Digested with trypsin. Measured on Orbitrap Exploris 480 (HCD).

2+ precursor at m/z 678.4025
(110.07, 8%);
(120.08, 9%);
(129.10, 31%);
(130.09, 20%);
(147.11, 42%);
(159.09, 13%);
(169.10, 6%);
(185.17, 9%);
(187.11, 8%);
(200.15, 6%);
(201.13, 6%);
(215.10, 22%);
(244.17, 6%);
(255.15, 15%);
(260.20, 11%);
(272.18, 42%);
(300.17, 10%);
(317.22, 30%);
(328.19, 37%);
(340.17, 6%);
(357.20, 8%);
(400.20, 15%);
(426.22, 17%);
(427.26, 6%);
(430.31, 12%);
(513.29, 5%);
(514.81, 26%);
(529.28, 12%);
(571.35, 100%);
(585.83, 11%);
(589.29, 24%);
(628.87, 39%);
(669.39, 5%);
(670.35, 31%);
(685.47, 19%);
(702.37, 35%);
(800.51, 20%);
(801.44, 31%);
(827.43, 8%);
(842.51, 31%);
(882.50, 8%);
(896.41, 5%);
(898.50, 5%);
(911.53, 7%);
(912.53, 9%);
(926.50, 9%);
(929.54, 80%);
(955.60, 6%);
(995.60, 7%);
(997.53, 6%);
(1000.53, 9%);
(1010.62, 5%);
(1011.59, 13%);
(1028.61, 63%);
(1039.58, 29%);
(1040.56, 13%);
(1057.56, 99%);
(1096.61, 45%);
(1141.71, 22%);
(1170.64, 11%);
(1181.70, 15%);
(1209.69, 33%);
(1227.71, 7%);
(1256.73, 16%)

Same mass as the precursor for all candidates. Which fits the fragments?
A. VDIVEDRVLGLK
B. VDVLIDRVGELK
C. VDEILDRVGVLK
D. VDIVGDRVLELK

Best fit: A

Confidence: confident
Interpreted peaks: y10++ = 571.35, y8 = 929.54, y9 = 1028.61, b10 = 1096.61, y1 = 147.11, y11++ = 628.87, b3 = 328.19, b11 = 1209.69, y1-H2O = 129.10, y3 = 317.22, b9 = 1039.58, y9++ = 514.81, y10 = 1141.71, b2 = 215.10, y1-NH3 = 130.09, y7 = 800.51, y6 = 685.47, y11 = 1256.73, a11 = 1181.70, y9-NH3 = 1011.59, y4 = 430.31, y2 = 260.20, b8 = 926.50, y8-NH3 = 912.53, b7 = 827.43, a2 = 187.11, y8-H2O = 911.53, b4 = 427.26, prec-H2O++ = 669.39, a8 = 898.50, y9-H2O = 1010.62
Looks chimeric with: WLGAQVLYGHGR/2 at m/z 678.87, with b2 = 300.17, b3 = 357.20, y4 = 426.22, y5 = 589.29, y6 = 702.37, y7 = 801.44, y9 = 1000.53, y10 = 1057.56, y11 = 1170.64